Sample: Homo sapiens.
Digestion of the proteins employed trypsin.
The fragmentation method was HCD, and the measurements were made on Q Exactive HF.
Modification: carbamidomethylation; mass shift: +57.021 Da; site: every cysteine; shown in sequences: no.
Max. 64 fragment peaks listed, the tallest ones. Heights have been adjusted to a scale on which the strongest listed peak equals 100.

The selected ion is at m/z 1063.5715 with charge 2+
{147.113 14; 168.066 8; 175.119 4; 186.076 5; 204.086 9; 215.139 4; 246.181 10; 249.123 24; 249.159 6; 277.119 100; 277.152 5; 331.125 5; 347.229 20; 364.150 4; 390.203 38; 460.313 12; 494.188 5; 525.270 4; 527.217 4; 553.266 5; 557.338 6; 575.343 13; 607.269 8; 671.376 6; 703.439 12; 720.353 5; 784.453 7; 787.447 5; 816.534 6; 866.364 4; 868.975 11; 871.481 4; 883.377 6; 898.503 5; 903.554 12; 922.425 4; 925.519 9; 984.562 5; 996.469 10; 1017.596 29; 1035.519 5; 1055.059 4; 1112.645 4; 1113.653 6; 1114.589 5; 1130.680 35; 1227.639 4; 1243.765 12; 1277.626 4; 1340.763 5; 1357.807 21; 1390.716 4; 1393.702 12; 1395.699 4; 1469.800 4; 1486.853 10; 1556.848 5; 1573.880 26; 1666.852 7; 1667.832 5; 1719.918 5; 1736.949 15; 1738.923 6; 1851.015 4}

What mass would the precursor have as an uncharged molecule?
2125.128 Da, the result of (m/z minus 1.00728) times 2.

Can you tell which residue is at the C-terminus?
Lysine (K).

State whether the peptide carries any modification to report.
No modification to report.

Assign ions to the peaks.
  147.113 y1 +K
  246.181 y2 +V
  347.229 y3 +T
  460.313 y4 +I
  575.343 y5 +D
  703.439 y6 +K
  903.554 y8 +SL
  1017.596 y9 +N
  1130.680 y10 +L
  1243.765 y11 +I
  1357.807 y12 +N
  1486.853 y13 +E
  1573.880 y14 +S
  787.447 y14++
  1736.949 y15 +Y
  868.975 y15++
  925.519 y16++ +I
  277.119 b2 +FE
  390.203 b3 +I
  553.266 b4 +Y
  883.377 b7 +SEN
  996.469 b8 +I
  1666.852 b14
  1113.653 y10-NH3
  1556.848 y14-NH3
  1719.918 y15-NH3
  866.364 b7-NH3
  249.123 a2
  525.270 a4
  1055.059 prec-NH3++
  215.139 internal IT
  331.125 internal SEN
  494.188 internal YSEN

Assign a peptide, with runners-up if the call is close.
FEIYSENILNSLKDITVK
Probability correct: 99%

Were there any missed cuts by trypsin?
1 skipped, after K13.